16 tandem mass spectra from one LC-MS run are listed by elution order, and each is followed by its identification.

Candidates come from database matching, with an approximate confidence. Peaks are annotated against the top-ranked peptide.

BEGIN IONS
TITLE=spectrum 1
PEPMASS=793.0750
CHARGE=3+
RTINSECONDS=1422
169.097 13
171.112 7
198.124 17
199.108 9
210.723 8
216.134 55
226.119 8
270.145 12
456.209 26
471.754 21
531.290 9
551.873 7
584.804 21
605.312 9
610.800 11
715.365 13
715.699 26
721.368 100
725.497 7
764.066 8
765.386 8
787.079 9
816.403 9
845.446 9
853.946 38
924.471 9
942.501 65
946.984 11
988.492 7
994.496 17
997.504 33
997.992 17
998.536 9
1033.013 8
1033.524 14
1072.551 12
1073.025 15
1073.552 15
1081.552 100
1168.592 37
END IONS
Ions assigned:
531.290 y4
845.446 y7 +AKD
942.501 y8 +P
471.754 y8++
1168.592 y10 +PE
584.804 y10++
853.946 y15++
946.984 y17++ +GE
997.504 y18++ +T
1033.013 y19++ +A
721.368 y20+++ +P
764.066 y21+++ +K
216.134 b2 +SK
1081.552 b11
605.312 b12++ +Q
924.471 y8-H2O
988.492 y18-H2O++
1072.551 y20-H2O++
1073.025 y20-NH3++
198.124 b2-H2O
199.108 b2-NH3
787.079 precursor-H2O+++
169.097 internal PA
226.119 internal PQ
270.145 internal PAT
456.209 internal PATGE
Putative peptide: SKPATGEPQKGQPEPAKDQQQK
Match probability: 90%
Modifications: none
Share of listed intensity explained: 80%
Protein match: RNA-binding protein 28 (RBM28, Q9NW13)

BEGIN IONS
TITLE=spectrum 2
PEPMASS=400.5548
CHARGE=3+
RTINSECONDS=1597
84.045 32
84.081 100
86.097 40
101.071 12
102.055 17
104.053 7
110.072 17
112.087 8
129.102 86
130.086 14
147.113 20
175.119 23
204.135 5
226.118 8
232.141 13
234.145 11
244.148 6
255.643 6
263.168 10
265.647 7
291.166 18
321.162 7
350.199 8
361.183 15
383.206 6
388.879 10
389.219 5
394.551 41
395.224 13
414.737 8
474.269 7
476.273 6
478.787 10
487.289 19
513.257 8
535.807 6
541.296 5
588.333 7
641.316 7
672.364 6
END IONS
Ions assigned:
175.119 y1 +R
232.141 y2 +G
361.183 y3 +E
474.269 y4 +L
672.364 y6 +PT
414.737 y7++ +R
478.787 y8++ +K
535.807 y9++ +N
255.643 b4-H2O++
102.055 a1
394.551 precursor-H2O+++
84.045 imm. E-H2O
84.081 imm. K-NH3
86.097 imm. L/I
112.087 imm. R-NH3
Putative peptide: ENKRPTLEGR
Match probability: 99%
Modifications: none
Share of listed intensity explained: 50%
Protein match: Midasin (MDN1, Q9NU22)

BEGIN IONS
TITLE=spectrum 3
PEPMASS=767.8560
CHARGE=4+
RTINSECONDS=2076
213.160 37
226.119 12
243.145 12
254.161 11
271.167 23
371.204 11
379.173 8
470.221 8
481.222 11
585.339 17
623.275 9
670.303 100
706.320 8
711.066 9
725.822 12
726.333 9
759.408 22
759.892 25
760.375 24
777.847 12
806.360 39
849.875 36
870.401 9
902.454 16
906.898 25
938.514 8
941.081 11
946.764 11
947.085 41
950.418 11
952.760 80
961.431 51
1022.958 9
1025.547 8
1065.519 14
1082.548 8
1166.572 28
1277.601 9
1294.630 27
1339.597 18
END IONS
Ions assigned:
961.431 y10
481.222 y10++
1339.597 y14
670.303 y14++
777.847 y16++ +SQ
806.360 y17++ +G
849.875 y18++ +S
906.898 y19++ +N
950.418 y20++ +S
952.760 y31+++
213.160 b2 +LV
938.514 b10
1025.547 b11 +S
1082.548 b12 +G
725.822 y15-NH3++
1065.519 b12-NH3
226.119 internal QP
254.161 internal PR
379.173 internal PGSH
Putative peptide: LVPRPGSGSSSGSSNSGSQPGSHPGSQSGSGER
Match probability: 90%
Modifications: none
Share of listed intensity explained: 60%

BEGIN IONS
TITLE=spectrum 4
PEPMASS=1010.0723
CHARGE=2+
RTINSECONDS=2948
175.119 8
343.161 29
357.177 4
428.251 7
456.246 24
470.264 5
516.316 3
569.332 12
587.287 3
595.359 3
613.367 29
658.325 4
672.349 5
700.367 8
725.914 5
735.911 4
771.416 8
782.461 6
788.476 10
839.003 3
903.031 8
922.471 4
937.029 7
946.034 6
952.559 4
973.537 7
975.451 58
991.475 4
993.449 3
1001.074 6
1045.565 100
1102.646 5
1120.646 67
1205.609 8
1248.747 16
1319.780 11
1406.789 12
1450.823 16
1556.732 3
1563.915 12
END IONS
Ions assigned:
516.316 y5
613.367 y6 +P
952.559 y10
1120.646 y12 +PA
1248.747 y13 +K
1319.780 y14 +A
1450.823 y15 +M
725.914 y15++
1563.915 y16 +I
782.461 y16++
839.003 y17++ +I
903.031 y18++ +Q
343.161 b3 +VDQ
456.246 b4 +I
569.332 b5 +I
700.367 b6 +M
771.416 b7 +A
1406.789 b14
937.029 b19++
595.359 y6-H2O
1102.646 y12-H2O
428.251 a4
1001.074 precursor-H2O++
357.177 internal DQI
470.264 internal DQII
Putative peptide: VDQIIMAKPAGGPKPPSGKK
Match probability: 99%
Modifications: none
Share of listed intensity explained: 58%

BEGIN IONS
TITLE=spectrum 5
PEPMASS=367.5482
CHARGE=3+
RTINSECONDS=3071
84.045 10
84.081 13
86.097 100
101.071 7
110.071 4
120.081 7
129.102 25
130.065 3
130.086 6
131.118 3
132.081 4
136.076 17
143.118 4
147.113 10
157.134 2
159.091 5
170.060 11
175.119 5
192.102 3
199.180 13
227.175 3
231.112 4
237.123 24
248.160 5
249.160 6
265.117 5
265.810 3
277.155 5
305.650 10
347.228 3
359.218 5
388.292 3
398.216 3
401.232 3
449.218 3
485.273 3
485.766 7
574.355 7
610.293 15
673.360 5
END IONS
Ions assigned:
147.113 y1 +K
388.292 y3 +LK
574.355 y5 +GE
129.102 y1-H2O
130.086 y1-NH3
485.273 y9-H2O++
485.766 y9-NH3++
84.045 imm. E-H2O
84.081 imm. K-NH3
86.097 imm. L/I
101.071 imm. Q
Putative peptide: IQDGLGELKK
Match probability: 90%
Modifications: none
Share of listed intensity explained: 51%

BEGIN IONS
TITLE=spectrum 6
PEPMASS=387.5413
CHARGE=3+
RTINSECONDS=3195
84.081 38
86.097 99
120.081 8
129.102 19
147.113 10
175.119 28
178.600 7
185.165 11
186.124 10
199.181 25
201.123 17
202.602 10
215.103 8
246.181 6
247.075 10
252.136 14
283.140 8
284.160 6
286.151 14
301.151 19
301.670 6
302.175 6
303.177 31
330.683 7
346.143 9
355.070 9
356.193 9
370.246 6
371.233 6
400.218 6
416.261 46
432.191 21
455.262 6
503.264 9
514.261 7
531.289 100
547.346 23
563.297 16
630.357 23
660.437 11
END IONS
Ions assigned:
175.119 y1 +R
303.177 y2 +Q
416.261 y3 +I
531.289 y4 +D
630.357 y5 +V
186.124 b2 +GK
301.151 b3 +D
432.191 b4 +M
286.151 y2-NH3
514.261 y4-NH3
283.140 b3-H2O
215.103 internal VD
247.075 internal DM
346.143 internal DMV
84.081 imm. K-NH3
86.097 imm. L/I
Putative peptide: GKDMVVDIQR
Match probability: 99%
Modifications: none
Share of listed intensity explained: 65%
Protein match: Nuclear migration protein nudC (NUDC, Q9Y266)

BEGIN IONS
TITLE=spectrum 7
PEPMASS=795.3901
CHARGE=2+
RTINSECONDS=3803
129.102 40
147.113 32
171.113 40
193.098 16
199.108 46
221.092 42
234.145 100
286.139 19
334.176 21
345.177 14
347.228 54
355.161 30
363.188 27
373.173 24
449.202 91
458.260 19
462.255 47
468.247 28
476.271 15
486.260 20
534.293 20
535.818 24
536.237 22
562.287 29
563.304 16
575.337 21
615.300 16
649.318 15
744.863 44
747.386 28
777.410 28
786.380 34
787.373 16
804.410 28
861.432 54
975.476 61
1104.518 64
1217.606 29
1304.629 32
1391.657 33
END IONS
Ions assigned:
147.113 y1 +K
975.476 y9
1104.518 y10 +E
1217.606 y11 +I
373.173 b3 +KDE
486.260 b4 +I
615.300 b5 +E
129.102 y1-H2O
355.161 b3-H2O
468.247 b4-H2O
345.177 a3
458.260 a4
786.380 precursor-H2O++
Putative peptide: KDEIEGWSNSSLPK
Match probability: 90%
Modifications: none
Share of listed intensity explained: 31%
Protein match: Nesprin-1 (Syne1, Q6ZWR6)

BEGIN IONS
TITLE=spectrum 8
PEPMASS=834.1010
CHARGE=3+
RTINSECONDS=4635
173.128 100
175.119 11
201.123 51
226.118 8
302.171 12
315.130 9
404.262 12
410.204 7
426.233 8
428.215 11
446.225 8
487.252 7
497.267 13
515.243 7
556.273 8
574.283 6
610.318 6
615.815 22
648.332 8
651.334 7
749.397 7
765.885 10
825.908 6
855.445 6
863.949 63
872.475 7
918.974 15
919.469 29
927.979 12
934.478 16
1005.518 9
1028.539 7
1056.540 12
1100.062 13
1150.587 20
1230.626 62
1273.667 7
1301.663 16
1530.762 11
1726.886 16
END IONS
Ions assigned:
175.119 y1 +R
404.262 y3 +TK
749.397 y6 +MVD
934.478 y8 +GQ
1005.518 y9 +A
1230.626 y11 +PQ
615.815 y11++
1301.663 y12 +A
651.334 y12++
1530.762 y14 +TQ
765.885 y14++
1726.886 y16 +PV
863.949 y16++
927.979 y17++ +Q
1056.540 y20++ +GSI
1100.062 y21++ +S
1150.587 y22++ +T
201.123 b2 +TV
302.171 b3 +T
446.225 b5 +SG
918.974 y17-H2O++
919.469 y17-NH3++
428.215 b5-H2O
515.243 b6-H2O
173.128 a2
226.118 internal QP
426.233 internal SIQP
Putative peptide: TVTSGSIQPVTQAPQAGQMVDTKR
Match probability: 99%
Modifications: none
Share of listed intensity explained: 85%
Protein match: Rab11 family-interacting protein 5 (RAB11FIP5, Q9BXF6)

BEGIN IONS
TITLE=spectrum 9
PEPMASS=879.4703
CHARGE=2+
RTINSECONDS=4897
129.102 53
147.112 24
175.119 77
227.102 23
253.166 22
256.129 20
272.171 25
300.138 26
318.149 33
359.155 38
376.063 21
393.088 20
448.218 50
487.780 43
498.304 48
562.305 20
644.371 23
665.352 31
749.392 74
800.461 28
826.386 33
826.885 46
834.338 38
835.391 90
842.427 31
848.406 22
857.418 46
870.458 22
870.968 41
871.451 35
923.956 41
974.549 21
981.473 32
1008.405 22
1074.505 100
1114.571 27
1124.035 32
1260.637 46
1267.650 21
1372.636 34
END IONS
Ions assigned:
175.119 y1 +R
644.371 y6
800.461 y8 +GV
1260.637 y12
498.304 b4
1114.571 b10
253.166 b2-NH3
870.458 precursor-H2O++
Putative peptide: IRLDTETEGVPSTAIR
Match probability: 90%
Modifications: none
Share of listed intensity explained: 20%

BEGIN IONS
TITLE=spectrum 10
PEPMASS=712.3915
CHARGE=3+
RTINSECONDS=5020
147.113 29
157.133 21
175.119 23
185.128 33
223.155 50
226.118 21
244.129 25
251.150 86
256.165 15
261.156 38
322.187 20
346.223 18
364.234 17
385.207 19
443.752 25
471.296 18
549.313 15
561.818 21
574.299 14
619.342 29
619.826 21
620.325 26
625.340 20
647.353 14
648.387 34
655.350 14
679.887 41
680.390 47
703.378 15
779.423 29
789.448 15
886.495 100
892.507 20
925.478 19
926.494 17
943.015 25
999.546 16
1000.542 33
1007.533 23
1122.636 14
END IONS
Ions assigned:
147.113 y1 +K
261.156 y2 +N
619.342 y6
789.448 y8 +GI
886.495 y9 +P
443.752 y9++
1000.542 y10 +N
943.015 y18++
251.150 b2 +HL
364.234 b3 +I
549.313 b5 +GQ
648.387 b6 +V
779.423 b7 +M
892.507 b8 +I
1007.533 b9 +D
625.340 b11++ +KN
244.129 y2-NH3
346.223 b3-H2O
223.155 a2
Putative peptide: HLIGQVMIDKNPGITSAVNK
Match probability: 99%
Modifications: none
Share of listed intensity explained: 58%
Protein match: tRNA (guanine(37)-N(1))-methyltransferase (TRMT5, Q32P41)

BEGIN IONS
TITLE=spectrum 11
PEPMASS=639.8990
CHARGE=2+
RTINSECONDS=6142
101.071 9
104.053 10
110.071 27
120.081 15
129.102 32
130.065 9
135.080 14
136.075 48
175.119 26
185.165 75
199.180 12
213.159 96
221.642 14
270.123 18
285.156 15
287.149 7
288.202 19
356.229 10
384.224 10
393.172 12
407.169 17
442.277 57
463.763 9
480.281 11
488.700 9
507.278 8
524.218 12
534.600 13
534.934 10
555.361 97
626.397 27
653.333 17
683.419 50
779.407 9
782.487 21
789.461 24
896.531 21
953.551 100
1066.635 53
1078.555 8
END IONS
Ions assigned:
175.119 y1 +R
288.202 y2 +L
555.361 y5 +PGI
683.419 y6 +Q
782.487 y7 +V
896.531 y8 +N
953.551 y9 +G
1066.635 y10 +I
213.159 b2 +VL
480.281 b5-NH3
185.165 a2
285.156 internal IGN
384.224 internal IGNV
101.071 imm. Q
Putative peptide: VLIGNVQPGILR
Match probability: 99%
Modifications: none
Share of listed intensity explained: 57%
Protein match: Centrosome-associated protein 350 (CEP350, Q5VT06)

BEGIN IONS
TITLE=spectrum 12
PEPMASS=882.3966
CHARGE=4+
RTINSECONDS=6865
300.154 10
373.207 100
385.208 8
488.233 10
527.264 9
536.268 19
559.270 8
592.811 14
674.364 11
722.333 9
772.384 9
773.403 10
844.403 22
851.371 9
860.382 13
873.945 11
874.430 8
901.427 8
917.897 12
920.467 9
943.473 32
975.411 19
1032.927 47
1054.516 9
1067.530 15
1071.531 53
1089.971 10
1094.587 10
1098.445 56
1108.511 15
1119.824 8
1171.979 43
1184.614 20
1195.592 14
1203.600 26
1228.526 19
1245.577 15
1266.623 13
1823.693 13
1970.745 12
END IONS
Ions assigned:
373.207 y3 +PEK
488.233 y4 +D
559.270 y5 +A
722.333 y6 +Y
851.371 y7 +E
1108.511 y10 +SGL
1245.577 y11 +H
860.382 y15++
917.897 y16++ +D
975.411 y17++ +D
1032.927 y18++ +D
1098.445 y19++ +M
1171.979 y20++ +F
1228.526 y21++ +L
300.154 b3 +GLE
844.403 b8
943.473 b9 +V
1071.531 b10 +Q
536.268 b10++
1184.614 b11 +L
592.811 b11++
527.264 b10-H2O++
Putative peptide: GLETEKADVQLFMDDDSYSHHSGLEYADPEK
Match probability: 99%
Modifications: none
Share of listed intensity explained: 73%
Protein match: Caveolin-2 (CAV2, P51636)

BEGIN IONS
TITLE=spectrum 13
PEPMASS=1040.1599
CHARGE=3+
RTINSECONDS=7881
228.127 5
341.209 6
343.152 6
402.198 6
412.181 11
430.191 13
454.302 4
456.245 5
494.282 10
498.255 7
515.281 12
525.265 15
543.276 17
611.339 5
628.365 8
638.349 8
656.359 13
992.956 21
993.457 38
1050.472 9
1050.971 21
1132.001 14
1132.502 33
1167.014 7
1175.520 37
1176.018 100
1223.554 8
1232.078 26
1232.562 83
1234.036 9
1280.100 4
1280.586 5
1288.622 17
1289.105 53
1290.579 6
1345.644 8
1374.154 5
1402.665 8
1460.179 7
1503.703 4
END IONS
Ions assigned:
494.282 y3 +RYR
992.956 y16++
1050.472 y17++ +D
1132.001 y18++ +Y
1175.520 y19++ +S
430.191 b5
543.276 b6 +L
656.359 b7 +L
1167.014 y19-NH3++
1223.554 y20-NH3++
1280.100 y21-NH3++
412.181 b5-H2O
525.265 b6-H2O
638.349 b7-H2O
402.198 a5
515.281 a6
628.365 a7
993.457 y16++ isotope
1050.971 y17++ isotope
1132.502 y18++ isotope
1176.018 y19++ isotope
Putative peptide: LSDGGLLLSYDGSSYTTYMKEEVDRYR
Match probability: 90%
Modifications: none
Share of listed intensity explained: 60%

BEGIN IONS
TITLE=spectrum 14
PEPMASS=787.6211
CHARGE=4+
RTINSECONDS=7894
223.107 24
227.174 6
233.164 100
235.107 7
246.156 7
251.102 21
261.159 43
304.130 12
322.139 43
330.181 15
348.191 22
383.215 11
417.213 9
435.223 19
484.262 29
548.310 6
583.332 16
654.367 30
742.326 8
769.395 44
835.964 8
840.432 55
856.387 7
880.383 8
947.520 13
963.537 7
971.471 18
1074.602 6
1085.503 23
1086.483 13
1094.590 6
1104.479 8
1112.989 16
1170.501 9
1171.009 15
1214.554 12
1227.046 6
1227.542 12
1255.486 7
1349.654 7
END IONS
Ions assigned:
246.156 y2 +AR
383.215 y3 +H
484.262 y4 +T
583.332 y5 +V
654.367 y6 +A
769.395 y7 +D
840.432 y8 +A
971.471 y9 +M
1214.554 y11 +EN
1112.989 y21++
742.326 y21+++
1170.501 y22++ +D
1227.046 y23++ +I
261.159 b2 +FL
348.191 b3 +S
1104.479 y21-NH3++
330.181 b3-H2O
233.164 a2
223.107 internal SY-CO
227.174 internal LI
235.107 internal YA
251.102 internal SY
304.130 internal SYA-H2O
322.139 internal SYA
435.223 internal LSYA
1171.009 y22++ isotope
1227.542 y23++ isotope
Putative peptide: FLSYALIDPTHEGTAEGMENMADAVTHAR
Match probability: 99%
Modifications: none
Share of listed intensity explained: 83%

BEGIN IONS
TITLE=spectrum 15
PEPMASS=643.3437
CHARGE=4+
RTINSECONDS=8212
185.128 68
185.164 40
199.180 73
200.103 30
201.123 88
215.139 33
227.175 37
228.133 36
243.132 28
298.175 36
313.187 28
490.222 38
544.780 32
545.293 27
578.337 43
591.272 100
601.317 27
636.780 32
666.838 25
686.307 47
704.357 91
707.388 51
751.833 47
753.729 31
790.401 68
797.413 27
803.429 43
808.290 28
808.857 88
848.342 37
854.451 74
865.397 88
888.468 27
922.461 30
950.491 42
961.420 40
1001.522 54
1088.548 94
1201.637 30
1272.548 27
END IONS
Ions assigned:
578.337 y4
707.388 y5 +E
854.451 y6 +F
1001.522 y7 +F
1088.548 y8 +S
544.780 y8++
1201.637 y9 +L
601.317 y9++
666.838 y10++ +M
185.128 b2 +LA
313.187 b3 +Q
Putative peptide: LAQAGNEKLELAMLSFFEQFRK
Match probability: 90%
Modifications: none
Share of listed intensity explained: 28%

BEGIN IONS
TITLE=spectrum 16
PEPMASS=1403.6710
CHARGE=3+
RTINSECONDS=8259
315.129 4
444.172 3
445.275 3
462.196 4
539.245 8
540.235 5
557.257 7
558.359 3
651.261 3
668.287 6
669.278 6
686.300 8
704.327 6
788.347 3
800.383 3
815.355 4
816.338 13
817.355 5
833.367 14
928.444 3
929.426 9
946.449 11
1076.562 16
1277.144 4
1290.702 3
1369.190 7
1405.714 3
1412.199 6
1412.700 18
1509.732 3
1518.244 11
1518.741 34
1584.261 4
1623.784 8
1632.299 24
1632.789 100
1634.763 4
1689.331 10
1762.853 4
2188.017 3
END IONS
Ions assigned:
445.275 y4
558.359 y5 +L
1076.562 y9
1290.702 y11 +TL
1405.714 y12 +D
1412.199 y26++
1518.244 y28++ +PD
1632.299 y30++ +PM
557.257 b5
686.300 b6 +E
833.367 b7 +F
946.449 b8 +I
1509.732 y28-NH3++
1623.784 y30-NH3++
539.245 b5-H2O
540.235 b5-NH3
668.287 b6-H2O
669.278 b6-NH3
815.355 b7-H2O
816.338 b7-NH3
928.444 b8-H2O
929.426 b8-NH3
315.129 internal ENA
444.172 internal ENAE
462.196 internal NAEF
1412.700 y26++ isotope
1518.741 y28++ isotope
Putative peptide: ELENAEFIPMPDSPSPLSAAFSESEKDTLPYEELQGLK
Match probability: 90%
Modifications: none
Share of listed intensity explained: 61%
Protein match: Serine/threonine-protein kinase Nek9 (NEK9, Q8TD19)

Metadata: Species listed for the study: Homo sapiens and Mus musculus. The protease here was trypsin. Instrument of acquisition: Q Exactive.